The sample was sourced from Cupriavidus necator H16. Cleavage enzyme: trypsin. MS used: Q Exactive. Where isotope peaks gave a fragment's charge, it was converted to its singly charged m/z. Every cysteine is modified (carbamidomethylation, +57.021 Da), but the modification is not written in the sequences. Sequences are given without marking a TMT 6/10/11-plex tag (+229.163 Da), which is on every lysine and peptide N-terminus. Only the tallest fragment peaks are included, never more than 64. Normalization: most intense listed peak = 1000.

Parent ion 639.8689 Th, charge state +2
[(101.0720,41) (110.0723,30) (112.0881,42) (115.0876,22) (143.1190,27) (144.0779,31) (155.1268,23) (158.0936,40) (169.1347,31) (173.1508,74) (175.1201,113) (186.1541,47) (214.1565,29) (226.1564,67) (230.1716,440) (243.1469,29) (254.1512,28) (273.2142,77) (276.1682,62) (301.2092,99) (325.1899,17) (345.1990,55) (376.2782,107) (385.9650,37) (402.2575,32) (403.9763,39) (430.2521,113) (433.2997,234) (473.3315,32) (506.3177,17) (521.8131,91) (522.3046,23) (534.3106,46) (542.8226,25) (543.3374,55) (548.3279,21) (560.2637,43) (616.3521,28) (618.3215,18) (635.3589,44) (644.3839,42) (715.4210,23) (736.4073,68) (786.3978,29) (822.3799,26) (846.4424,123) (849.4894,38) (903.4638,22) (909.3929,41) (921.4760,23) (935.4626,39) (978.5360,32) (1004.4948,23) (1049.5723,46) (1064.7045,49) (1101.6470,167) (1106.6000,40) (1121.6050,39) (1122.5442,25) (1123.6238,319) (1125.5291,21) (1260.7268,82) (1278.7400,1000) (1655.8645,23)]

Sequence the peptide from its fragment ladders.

Precursor (2+) at m/z 639.8689: neutral mass 1277.723 Da.

y series, read from the C-terminus, starting from water plus a proton (19.018):
y1 376.2782: +357.2604 = K(+229.16)
y2 433.2997: +57.0215 = G
y3 548.3279: +115.0282 = D
y4 635.3589: +87.0310 = S
y5 736.4073: +101.0484 = T
y6 849.4894: +113.0821 = L/I
y7 978.5360: +129.0466 = E
Between the last y ion and the whole peptide (MH+): 300.19 = A with the terminal +229.16

The b series goes from the N-terminus, and its starting value is a proton (1.007):
b1 301.2092: +300.2019 = A with the terminal +229.16
b2 430.2521: +129.0429 = E
b3 543.3374: +113.0853 = L/I
b4 644.3839: +101.0465 = T
b6 846.4424: +202.0585 = maybe A + M, or D + S; order not shown
b7 903.4638: +57.0214 = G
Between the last b ion and the whole peptide (MH+ - H2O): 357.26 = K(+229.16)

Peptide: AELTSDGK | calculated mass: 1277.723 Da. The ladders do not distinguish L from I.

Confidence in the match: secure, 99%
Fragment matches: 230.1716 tag ion | 273.2142 a1 | 301.2092 b1 | 376.2782 y1 | 402.2575 a2 | 430.2521 b2 | 433.2997 y2 | 543.3374 b3 | 548.3279 y3 | 635.3589 y4 | 644.3839 b4 | 736.4073 y5 | 846.4424 b6 | 849.4894 y6 | 903.4638 b7 | 978.5360 y7 | 1278.7400 parent